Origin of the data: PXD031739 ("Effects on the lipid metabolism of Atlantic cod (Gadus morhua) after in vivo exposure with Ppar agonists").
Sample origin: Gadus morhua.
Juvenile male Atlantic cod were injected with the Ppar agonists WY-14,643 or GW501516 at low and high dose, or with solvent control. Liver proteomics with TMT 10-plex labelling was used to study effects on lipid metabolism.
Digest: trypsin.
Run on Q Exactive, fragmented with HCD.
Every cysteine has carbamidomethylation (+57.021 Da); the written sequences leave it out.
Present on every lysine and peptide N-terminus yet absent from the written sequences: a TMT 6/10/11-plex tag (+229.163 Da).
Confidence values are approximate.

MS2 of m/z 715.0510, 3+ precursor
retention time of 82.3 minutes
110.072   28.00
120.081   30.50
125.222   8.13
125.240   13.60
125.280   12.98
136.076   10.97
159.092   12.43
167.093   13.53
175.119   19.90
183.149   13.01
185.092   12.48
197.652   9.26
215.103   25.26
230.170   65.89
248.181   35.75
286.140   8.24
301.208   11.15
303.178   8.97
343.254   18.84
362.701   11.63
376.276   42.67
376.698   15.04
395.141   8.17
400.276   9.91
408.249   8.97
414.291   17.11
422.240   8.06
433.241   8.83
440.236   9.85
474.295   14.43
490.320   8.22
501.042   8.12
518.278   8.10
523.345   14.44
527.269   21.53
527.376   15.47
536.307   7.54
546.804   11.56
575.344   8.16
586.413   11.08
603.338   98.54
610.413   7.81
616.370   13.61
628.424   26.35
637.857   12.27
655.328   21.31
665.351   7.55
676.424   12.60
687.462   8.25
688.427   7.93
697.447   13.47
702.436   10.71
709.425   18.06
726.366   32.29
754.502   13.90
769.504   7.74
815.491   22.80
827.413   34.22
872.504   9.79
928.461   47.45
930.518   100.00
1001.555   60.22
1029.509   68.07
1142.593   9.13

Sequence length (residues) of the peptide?
17 amino acid residues.

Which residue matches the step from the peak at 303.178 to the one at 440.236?
With a residue mass of 137.059, histidine (H) matches the gap of 137.058.

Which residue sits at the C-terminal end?
It is arginine (R).

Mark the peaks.
175.119 y1, 303.178 y2, 440.236 y3, 527.269 y4, 655.328 y5, 726.366 y6, 827.413 y7, 928.461 y8, 1029.509 y9, 1142.593 y10, 343.254 b1, 474.295 b2, 603.338 b3, 815.491 b5, 930.518 b6, 1001.555 b7, 575.344 a3, 215.103 int(VD), 286.140 int(VDA), 110.072 imm H, 230.170 cleaved tag

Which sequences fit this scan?
IMEIVDAITTTAQSHQR
Confidence in the match: almost certain

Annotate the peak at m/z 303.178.
That peak, m/z 303.178, is y2: the last 2 residues (QR), charge 1+.

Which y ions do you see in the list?
y1, y2, y3, y4, y5, y6, y7, y8, y9 and y10.

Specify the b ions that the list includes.
b1, b2, b3, b5, b6 and b7.

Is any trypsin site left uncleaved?
It has none.